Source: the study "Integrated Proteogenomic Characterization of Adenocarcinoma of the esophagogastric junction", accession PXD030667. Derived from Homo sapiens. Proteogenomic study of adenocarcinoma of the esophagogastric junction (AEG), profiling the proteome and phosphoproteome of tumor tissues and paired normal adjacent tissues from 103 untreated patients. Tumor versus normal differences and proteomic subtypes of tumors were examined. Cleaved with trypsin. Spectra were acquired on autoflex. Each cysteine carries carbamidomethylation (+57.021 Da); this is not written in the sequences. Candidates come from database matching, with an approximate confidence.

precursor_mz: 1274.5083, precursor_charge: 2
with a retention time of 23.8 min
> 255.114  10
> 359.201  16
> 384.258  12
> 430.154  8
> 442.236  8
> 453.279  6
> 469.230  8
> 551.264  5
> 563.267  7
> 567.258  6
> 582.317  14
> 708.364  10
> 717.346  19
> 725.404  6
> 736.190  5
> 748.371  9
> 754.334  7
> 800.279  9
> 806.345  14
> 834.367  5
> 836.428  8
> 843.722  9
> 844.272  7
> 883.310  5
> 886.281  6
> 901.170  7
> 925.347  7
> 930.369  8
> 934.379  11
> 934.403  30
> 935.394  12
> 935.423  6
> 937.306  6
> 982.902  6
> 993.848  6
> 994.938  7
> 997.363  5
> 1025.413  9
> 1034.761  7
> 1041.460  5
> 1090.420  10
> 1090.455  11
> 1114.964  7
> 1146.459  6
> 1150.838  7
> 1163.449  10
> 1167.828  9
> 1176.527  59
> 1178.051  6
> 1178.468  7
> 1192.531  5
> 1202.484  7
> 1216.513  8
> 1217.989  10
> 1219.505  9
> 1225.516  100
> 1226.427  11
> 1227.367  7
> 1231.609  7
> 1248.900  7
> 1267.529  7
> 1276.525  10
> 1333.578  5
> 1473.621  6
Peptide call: AAKLS(+79.97)EGS(+79.97)QPAEEEEDQETPSR (probable)
Elemental formula: C96H156N28O49P2 | Explained intensity: 38% | Bond coverage: 6 of 21 | Species: Homo sapiens | Order taken from the database: A1-L4, E6-E12, E14-D16, Q17-T19, P20-R22
Fragment ions:
359.201 → y3
384.258 → b4
442.236 → y4-H2O
453.279 → b5-H3PO4
551.264 → b5
582.317 → b6-H3PO4
717.346 → y6
806.345 → b8-H3PO4
934.403 → b9-H3PO4
1090.420 → y19-H3PO4 2+
1090.455 → y9
1202.484 → y10-NH3
1219.505 → y10
1225.516 → p-H3PO4 2+